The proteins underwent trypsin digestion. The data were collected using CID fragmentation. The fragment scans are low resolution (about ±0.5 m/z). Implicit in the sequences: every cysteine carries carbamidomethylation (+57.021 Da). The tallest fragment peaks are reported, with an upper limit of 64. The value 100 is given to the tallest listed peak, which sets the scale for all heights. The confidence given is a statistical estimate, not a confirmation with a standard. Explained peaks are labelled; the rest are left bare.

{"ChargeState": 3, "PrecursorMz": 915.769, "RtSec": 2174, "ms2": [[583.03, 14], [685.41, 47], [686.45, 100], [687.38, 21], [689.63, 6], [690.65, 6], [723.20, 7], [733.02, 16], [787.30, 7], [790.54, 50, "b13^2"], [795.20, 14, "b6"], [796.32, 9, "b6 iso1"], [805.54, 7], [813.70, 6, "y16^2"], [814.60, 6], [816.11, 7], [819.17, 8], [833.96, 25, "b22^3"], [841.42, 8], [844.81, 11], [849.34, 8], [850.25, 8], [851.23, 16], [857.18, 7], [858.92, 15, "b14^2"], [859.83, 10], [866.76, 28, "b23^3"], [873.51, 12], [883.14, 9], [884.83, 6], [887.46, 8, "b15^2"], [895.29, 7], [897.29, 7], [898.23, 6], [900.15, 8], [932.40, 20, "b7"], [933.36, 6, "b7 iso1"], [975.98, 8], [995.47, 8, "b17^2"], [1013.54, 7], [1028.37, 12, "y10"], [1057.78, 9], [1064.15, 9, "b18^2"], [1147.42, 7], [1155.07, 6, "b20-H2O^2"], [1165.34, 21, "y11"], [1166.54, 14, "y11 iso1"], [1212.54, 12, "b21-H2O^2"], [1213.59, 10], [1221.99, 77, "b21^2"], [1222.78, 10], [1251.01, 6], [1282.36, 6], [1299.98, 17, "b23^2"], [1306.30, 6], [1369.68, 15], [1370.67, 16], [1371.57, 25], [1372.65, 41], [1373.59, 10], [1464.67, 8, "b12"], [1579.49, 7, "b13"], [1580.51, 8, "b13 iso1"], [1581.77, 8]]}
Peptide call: LRQFHLHWGSSDDHGSEHTVDGVK as its M+1 isotope
Conf.: 90%
Modifications: none | Formula: C119H174N38O38 | Monoisotopic mass: 2743.2851 Da | Backbone bonds with an ion: 12 of 23 | Precursor neutral mass: 2744.285 Da (M+1 peak)